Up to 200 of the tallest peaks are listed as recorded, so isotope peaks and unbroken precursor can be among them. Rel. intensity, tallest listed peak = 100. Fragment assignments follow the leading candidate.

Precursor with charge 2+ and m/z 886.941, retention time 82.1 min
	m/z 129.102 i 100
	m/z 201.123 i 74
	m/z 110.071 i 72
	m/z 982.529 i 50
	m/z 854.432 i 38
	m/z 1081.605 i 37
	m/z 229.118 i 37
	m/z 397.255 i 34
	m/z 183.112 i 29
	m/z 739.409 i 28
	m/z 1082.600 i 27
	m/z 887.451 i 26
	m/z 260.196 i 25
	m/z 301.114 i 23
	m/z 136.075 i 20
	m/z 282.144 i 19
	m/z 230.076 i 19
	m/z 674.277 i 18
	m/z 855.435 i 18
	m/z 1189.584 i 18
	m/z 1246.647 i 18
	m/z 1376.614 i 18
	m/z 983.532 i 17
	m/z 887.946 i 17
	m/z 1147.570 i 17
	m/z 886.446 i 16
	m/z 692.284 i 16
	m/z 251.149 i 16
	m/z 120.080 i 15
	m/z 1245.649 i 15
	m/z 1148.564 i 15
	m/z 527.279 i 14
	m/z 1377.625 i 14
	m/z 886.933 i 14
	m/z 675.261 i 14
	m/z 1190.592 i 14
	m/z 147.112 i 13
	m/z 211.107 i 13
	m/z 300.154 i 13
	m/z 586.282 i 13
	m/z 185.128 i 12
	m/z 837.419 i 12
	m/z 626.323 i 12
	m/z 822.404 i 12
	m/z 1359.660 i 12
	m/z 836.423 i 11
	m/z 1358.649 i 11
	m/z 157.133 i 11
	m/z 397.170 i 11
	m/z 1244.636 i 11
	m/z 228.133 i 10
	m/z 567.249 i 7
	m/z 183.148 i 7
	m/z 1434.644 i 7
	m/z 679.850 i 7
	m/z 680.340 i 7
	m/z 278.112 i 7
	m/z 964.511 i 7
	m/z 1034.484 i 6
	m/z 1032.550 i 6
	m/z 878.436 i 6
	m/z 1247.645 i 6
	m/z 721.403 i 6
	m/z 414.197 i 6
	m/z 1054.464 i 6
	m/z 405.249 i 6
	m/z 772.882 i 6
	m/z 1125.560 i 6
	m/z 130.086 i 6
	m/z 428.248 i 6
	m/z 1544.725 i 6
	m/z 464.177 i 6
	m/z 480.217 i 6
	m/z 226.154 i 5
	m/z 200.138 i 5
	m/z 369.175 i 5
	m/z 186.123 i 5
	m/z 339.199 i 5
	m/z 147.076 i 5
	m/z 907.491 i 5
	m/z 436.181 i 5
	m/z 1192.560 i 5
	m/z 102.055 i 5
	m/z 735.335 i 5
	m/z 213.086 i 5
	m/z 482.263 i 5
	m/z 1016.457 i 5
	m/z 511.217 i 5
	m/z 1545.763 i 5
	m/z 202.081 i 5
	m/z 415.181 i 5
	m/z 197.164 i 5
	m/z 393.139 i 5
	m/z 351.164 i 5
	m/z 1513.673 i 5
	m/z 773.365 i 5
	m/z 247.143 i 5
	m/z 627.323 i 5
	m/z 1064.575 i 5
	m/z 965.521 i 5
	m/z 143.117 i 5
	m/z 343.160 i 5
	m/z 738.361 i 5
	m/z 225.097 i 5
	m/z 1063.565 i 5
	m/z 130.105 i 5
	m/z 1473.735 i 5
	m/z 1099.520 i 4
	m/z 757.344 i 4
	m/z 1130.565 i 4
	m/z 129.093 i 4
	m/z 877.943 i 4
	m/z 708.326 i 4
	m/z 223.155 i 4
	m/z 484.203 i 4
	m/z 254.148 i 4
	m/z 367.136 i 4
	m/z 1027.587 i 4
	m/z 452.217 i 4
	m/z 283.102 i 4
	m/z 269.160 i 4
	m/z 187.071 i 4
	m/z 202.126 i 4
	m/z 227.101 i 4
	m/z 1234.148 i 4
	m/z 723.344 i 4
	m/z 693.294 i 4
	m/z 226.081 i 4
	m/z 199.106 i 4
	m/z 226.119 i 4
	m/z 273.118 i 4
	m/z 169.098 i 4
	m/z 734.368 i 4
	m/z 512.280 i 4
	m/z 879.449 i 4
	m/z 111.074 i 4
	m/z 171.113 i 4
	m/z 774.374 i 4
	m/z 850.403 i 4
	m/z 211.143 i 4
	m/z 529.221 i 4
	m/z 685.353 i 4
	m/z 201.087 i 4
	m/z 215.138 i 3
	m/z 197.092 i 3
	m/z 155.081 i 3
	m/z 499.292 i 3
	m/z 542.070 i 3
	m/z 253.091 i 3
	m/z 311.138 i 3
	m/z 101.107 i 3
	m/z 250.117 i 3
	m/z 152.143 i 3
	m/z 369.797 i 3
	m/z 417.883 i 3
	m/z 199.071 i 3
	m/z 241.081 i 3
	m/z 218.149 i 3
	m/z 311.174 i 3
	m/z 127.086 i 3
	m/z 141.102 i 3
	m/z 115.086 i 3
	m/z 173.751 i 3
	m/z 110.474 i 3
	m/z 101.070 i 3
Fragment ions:
| m/z | ion |
|---|---|
| 101.107 | immonium K |
| 102.055 | a1 |
| 110.071 | immonium H |
| 111.074 | immonium H 13C |
| 129.102 | y1-H2O |
| 130.086 | y1-NH3 |
| 130.105 | y1-H2O 13C |
| 136.075 | immonium Y |
| 143.117 | VA-CO internal |
| 147.112 | y1 |
| 171.113 | VA internal |
| 187.071 | AD internal |
| 200.138 | IN-CO internal |
| 201.123 | a2 |
| 202.081 | DN-CO internal |
| 202.126 | a2 13C |
| 211.107 | b2-H2O |
| 223.155 | HL-CO internal |
| 225.097 | DH-CO internal |
| 228.133 | IN internal |
| 229.118 | b2 |
| 230.076 | DN internal |
| 250.117 | NY-CO internal |
| 251.149 | HL internal |
| 253.091 | DH internal |
| 260.196 | y2 |
| 278.112 | NY internal |
| 282.144 | b3-H2O |
| 300.154 | b3 |
| 301.114 | ADN internal |
| 343.160 | DIN internal |
| 367.136 | NDH internal |
| 393.139 | DNY internal |
| 397.170 | b4-H2O |
| 397.255 | y3 |
| 415.181 | b4 |
| 464.177 | ADNY internal |
| 480.217 | INDH internal |
| 511.217 | b5-H2O |
| 512.280 | y4 |
| 529.221 | b5 |
| 626.323 | y5 |
| 627.323 | y5 13C |
| 674.277 | b6-H2O |
| 675.261 | b6-NH3 |
| 679.850 | y11++ |
| 692.284 | b6 |
| 693.294 | b6 13C |
| 721.403 | y6-H2O |
| 739.409 | y6 |
| 757.344 | b13++ |
| 772.882 | y13++ |
| 836.423 | y7-H2O |
| 837.419 | y7-NH3 |
| 854.432 | y7 |
| 855.435 | y7 13C |
| 877.943 | prec-H2O++ |
| 878.436 | prec-NH3++ |
| 964.511 | y8-H2O |
| 965.521 | y8-H2O 13C |
| 982.529 | y8 |
| 983.532 | y8 13C |
| 1016.457 | b9-H2O |
| 1034.484 | b9 |
| 1064.575 | y9-NH3 |
| 1081.605 | y9 |
| 1082.600 | y9 13C |
| 1147.570 | b10 |
| 1148.564 | b10 13C |
| 1376.614 | b12 |
| 1377.625 | b12 13C |
| 1473.735 | y12 |
| 1513.673 | b13 |
First choice: EVADNYVKDINDHLK
Match probability: 0.99
Modifications: none | Molecular formula: C77H121N21O27 | Monoisotopic mass: 1771.8741 Da | Explained intensity: 64% | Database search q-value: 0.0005 | Protein match: Uncharacterized protein YabR (yabR, P37560) | Protein positions: 37-51 | Species: Bacillus subtilis | Neutral mass: 1771.867 Da | Cleavage: one end was not made by the enzyme | Order not shown by the fragments: E1-V2

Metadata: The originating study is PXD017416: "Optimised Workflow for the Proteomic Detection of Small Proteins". The sample comes from Bacillus subtilis subsp. subtilis str. 168. Experimental condition: strain: 168 trp+; material: cells (intracellular proteins); extract: Lys-C digest; method: Q Exactive, HCD. Peptides were fragmented with HCD.